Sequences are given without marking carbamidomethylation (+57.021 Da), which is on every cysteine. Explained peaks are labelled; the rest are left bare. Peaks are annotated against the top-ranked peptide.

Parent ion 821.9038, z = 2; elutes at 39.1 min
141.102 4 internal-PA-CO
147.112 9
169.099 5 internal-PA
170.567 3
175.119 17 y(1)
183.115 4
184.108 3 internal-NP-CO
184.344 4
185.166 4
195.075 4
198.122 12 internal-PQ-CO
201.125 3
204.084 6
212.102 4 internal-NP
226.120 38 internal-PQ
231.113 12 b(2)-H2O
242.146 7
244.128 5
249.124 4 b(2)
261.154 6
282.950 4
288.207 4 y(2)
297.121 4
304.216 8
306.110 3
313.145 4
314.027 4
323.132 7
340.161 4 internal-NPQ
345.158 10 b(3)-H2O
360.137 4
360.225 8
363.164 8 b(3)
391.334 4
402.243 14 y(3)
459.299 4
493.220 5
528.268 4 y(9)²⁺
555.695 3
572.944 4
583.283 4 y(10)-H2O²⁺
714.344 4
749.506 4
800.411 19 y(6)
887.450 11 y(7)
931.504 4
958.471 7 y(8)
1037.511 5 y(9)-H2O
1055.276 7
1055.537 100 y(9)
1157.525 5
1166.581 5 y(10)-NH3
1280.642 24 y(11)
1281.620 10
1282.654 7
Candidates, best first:
#1 FTNPQPASPWDNLR	0.99
Modified residues: none
Formula: C74H107N21O22
Bonds covered: 9 of 13
Protein: Carboxylesterase 5A (CES5A, Q6NT32)
Position in protein: 72-85
Precursor neutral mass: 1641.793 Da
Order not fixed by the main ion series: F1-T2, P4-Q5, P9-D11

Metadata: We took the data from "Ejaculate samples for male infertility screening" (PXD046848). Sample: Homo sapiens. Conditions of this sample: material: seminal plasma; clinical group: healthy normozoospermic fertile. The protease used was trypsin. Instrument of acquisition: Q Exactive HF.